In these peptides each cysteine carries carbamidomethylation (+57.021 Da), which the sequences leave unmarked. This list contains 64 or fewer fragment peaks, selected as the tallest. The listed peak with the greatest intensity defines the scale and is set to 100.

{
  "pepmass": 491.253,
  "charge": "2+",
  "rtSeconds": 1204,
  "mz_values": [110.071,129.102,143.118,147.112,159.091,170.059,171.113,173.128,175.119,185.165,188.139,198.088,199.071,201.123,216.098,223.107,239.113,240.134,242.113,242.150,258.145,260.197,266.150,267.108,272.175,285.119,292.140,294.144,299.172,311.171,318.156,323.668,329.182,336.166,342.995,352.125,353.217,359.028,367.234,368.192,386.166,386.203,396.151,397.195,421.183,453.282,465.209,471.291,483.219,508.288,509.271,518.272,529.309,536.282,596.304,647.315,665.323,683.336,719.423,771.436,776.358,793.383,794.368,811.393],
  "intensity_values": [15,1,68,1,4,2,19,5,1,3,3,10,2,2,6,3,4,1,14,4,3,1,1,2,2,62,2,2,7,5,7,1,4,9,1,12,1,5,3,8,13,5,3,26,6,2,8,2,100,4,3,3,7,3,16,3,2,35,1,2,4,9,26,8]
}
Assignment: [Acetyl]-KGASQSFSK, very likely; else K[Acetyl]GASQSFSK, long shot
Too few site-determining ions to place the modification firmly.
PTMs: acetylation on the N-terminus
Chemical formula: C42H68N12O15
Intensity explained: 41%
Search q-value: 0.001
Protein match: Kinesin-like protein KIF21B (KIF21B, O75037)
Taxon: Homo sapiens
Neutral mass: 980.491 Da
Residues the ladder does not order: G2-A3, Q5-S8
Interpreted peaks (best match):
y1-H2O 129.102
a1 143.118
y1 147.112
b1 171.113
internal GAS-H2O 198.088
internal GAS 216.098
b3 299.172
b4-H2O 368.192
b4 386.203
y8-H2O++ 397.195
y5 596.304
y6-H2O 665.323
y6 683.336
y8-H2O 793.383
y8-NH3 794.368
y8 811.393

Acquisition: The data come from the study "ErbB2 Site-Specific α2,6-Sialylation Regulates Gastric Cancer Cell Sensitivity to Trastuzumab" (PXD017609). The sample was obtained from Homo sapiens. Sample details: material: ErbB2 immunoprecipitate, gel band. Proteins were digested with trypsin. Acquired on Orbitrap Fusion with HCD.